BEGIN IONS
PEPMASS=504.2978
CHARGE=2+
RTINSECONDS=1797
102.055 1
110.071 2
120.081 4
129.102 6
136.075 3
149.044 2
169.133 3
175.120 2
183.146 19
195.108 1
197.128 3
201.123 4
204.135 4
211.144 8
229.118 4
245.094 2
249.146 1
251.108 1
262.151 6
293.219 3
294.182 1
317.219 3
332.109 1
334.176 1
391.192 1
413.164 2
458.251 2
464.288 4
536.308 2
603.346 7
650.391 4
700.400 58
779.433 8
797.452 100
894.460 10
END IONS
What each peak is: 175.120: y1; 262.151: y2; 391.192: y3; 603.346: y5; 700.400: y6; 797.452: y7; 211.144: b2; 169.133: internal-PV-CO; 197.128: internal-PV; 294.182: internal-PPV; 536.308: internal-PPVLE; 102.055: imm(E)
Peptide: PLPPVLESR, 0.99
Modified residues: none | Elemental formula: C46H78N12O13 | Monoisotopic mass: 1006.5811 Da | Mass error: -0.1 ppm | Explained intensity: 67% | Backbone bonds with an ion: 6 of 8 | Specificity: one end was not made by the enzyme | Order not fixed by the main ion series: P1-L2, V5-L6

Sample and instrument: Enzyme: trypsin.